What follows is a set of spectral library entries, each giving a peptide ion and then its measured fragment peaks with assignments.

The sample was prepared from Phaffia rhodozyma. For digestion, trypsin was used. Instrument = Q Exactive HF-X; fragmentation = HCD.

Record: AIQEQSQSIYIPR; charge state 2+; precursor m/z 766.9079
110.0714 19
120.0809 10
129.1022 8
157.0970 8
157.1335 34 a2
167.0923 11
175.1188 28 y1
185.1282 17 b2
187.1438 16
195.0880 15
199.1801 12
215.1390 17
222.0867 9
227.1747 10
230.1134 7 QE-CO internal
232.1400 7
239.1136 46
241.0819 10
244.1076 10
258.1089 25 QE internal
261.1560 11
272.1714 100 y2
313.1866 21 b3
352.1967 16
368.1563 8 QEQ-H2O internal
369.1398 11
375.2423 9
377.1820 22
385.2552 28 y3
386.1664 9 QEQ internal
391.1763 10
392.1777 15
442.2287 9 b4
548.3178 25 y4
552.2759 6 b5-H2O
579.2608 8
657.3252 11 b6
661.4014 15 y5
665.8397 29 y11-H2O^2+
684.8828 8
715.0332 7
731.3344 27
731.8349 28
738.3845 11
746.3584 16
748.4346 29 y6
828.4568 17
863.9748 12
876.4959 18 y7
899.4896 10
905.1618 7
943.0064 13
963.5246 48 y8
986.5200 12
1006.4717 9
1030.4722 9
1058.5529 19
1088.5287 7
1091.5820 30 y9
1178.1584 7
1220.6263 33 y10
1234.6042 8
1348.6788 11 y11
1461.6534 10
How sure: 99%